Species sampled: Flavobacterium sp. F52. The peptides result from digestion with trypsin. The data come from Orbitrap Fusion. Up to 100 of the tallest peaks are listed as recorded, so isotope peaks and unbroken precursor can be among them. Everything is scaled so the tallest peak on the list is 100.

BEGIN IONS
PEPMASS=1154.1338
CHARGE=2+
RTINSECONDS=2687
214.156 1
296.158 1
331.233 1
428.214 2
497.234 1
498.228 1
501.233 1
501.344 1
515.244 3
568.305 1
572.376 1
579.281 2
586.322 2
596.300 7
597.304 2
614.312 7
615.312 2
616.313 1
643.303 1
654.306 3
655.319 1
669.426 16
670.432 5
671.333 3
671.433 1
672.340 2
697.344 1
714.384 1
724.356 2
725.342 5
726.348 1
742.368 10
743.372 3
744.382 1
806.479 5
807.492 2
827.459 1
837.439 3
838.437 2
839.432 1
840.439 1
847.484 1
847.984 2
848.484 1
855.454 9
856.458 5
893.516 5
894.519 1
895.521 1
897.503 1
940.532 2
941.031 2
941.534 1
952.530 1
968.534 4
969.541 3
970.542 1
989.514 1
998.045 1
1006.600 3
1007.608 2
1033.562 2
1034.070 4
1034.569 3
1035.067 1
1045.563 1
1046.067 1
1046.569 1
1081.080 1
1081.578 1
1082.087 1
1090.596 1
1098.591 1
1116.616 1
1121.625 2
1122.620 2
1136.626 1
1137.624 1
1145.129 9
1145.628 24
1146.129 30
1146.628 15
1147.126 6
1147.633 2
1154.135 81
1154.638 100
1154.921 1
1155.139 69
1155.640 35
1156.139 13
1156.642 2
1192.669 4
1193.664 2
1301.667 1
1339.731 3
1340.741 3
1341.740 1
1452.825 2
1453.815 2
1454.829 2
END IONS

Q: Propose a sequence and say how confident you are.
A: QIADSVGAILFADISHPAGLIAK - 0.99

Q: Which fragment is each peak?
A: a2 (214.156), b3-NH3 (296.158), y3 (331.233), b4 (428.214), b5-H2O (497.234), b5 (515.244), y6 (572.376), b6-H2O (596.300), b6-H2O M+1 (597.304), b6 (614.312), b6 M+1 (615.312), b6 M+2 (616.313), b7-NH3 (654.306), y7 (669.426), y7 M+1 (670.432), b7 (671.333), y7 M+2 (671.433), b7 M+1 (672.340), b8-H2O (724.356), b8-NH3 (725.342), b8-NH3 M+1 (726.348), b8 (742.368), b8 M+1 (743.372), b8 M+2 (744.382), y8 (806.479), a9 (827.459), b9-H2O (837.439), b9-H2O M+1 (838.437), y17^2+ (847.484), y17^2+ M+1 (847.984), y17^2+ M+2 (848.484), b9 (855.454), b9 M+1 (856.458), y9 (893.516), y9 M+1 (894.519), y9 M+2 (895.521), y19^2+ (940.532), y19^2+ M+1 (941.031), y19^2+ M+2 (941.534), b10 (968.534), b10 M+1 (969.541), b10 M+2 (970.542), y20^2+ (998.045), y10 (1006.600), y10 M+1 (1007.608), y21^2+ (1033.562), y21^2+ M+1 (1034.070), y21^2+ M+2 (1034.569), y21^2+ M+3 (1035.067), b21^2+ (1045.563), b21^2+ M+1 (1046.067), b21^2+ M+2 (1046.569), b22^2+ (1081.080), b22^2+ M+1 (1081.578), b22^2+ M+2 (1082.087), y11 (1121.625), y11 M+1 (1122.620), parent-H2O^2+ (1145.129), parent-NH3^2+ (1145.628), parent-NH3^2+ M+1 (1146.129), parent-NH3^2+ M+2 (1146.628), parent-NH3^2+ M+3 (1147.126), parent^2+ (1154.135), parent^2+ M+1 (1154.638), parent^2+ M+2 (1155.139), parent^2+ M+3 (1155.640), y12 (1192.669), y12 M+1 (1193.664), b13 (1301.667), y13 (1339.731), y13 M+1 (1340.741), y13 M+2 (1341.740), y14 (1452.825)

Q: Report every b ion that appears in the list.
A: b4, b5, b6, b7, b8, b9, b10, b13, b21 and b22.

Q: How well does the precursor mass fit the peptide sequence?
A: m/z calculated: 1154.1390. Resulting error: -4.5 ppm.

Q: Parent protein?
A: Serine hydroxymethyltransferase (glyA, A0A444W036, Flavobacterium anhuiense), residues 181 to 203.